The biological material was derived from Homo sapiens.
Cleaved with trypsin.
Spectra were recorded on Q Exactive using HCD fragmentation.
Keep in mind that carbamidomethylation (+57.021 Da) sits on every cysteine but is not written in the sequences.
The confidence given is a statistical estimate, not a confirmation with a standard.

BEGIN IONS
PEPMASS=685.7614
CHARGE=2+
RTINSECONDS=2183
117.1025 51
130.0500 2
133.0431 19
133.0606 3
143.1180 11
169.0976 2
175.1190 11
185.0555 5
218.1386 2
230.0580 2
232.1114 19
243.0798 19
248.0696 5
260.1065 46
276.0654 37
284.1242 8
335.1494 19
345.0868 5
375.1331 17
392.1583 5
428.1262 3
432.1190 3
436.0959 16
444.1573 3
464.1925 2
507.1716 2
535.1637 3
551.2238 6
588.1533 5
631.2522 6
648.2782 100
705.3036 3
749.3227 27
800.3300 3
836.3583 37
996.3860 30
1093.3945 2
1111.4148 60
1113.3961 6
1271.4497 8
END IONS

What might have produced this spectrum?
VCDCSTPSECR
Confidence: 99%

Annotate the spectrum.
{"imm(C(cam))": 133.04, "y1": 175.12, "int(CS-H2O)": 230.06, "a2": 232.11, "int(CS)": 248.07, "b2": 260.11, "int(CD)": 276.07, "y2": 335.15, "b3": 375.13, "int(CDC)": 436.10, "y3": 464.19, "a4": 507.17, "b4": 535.16, "y4": 551.22, "y5-NH3": 631.25, "y5": 648.28, "y6": 749.32, "y7": 836.36, "y8": 996.39, "y9-H2O": 1093.39, "y9": 1111.41, "y10": 1271.45}

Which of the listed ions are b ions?
b2, b3 and b4.

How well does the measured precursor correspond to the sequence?
The expected m/z is 685.7603, making the error +1.6 ppm.

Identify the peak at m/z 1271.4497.
The ion observed at m/z 1271.4497 is y10. It represents the last 10 residues (CDCSTPSECR), charge 1+.

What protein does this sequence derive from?
Desmocollin-1 (DSC1, Q08554), residues 664 to 674.